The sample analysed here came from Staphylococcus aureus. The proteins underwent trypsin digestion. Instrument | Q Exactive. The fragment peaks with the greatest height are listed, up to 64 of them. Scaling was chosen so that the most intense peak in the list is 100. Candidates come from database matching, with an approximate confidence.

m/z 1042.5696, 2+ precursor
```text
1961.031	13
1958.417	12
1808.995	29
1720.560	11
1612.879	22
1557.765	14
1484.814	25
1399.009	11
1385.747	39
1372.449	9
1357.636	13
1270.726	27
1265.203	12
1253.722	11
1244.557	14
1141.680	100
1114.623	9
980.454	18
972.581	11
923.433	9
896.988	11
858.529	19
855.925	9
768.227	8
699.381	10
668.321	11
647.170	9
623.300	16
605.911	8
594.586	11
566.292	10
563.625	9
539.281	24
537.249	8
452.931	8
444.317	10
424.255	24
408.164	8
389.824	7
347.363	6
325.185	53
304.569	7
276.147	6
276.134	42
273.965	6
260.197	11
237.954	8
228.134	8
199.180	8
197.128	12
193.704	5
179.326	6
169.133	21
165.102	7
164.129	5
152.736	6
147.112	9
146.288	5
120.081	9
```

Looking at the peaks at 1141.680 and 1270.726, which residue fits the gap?
The interval measures 129.046 and matches glutamate (E), residue mass 129.043.

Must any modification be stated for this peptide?
Negative.

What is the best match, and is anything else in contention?
FQPVQVDEPSVVDTVAILK (secure)

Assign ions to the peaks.
147.112: y1+; 260.197: y2+; 444.317: y4+; 858.529: y8+; 1141.680: y11+; 1270.726: y12+; 1385.747: y13+; 1484.814: y14+; 1612.879: y15+; 1808.995: y17+; 276.134: b2+; 699.381: b6+; 169.133: internal PV-CO; 197.128: internal PV; 228.134: internal VQ; 325.185: internal QPV; 424.255: internal PVQV; 539.281: internal PVQVD; 668.321: internal PVQVDE; 120.081: imm(F)

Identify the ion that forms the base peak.
Peak at m/z 1141.680, assigned y11+: the last 11 residues (PSVVDTVAILK), charge 1+.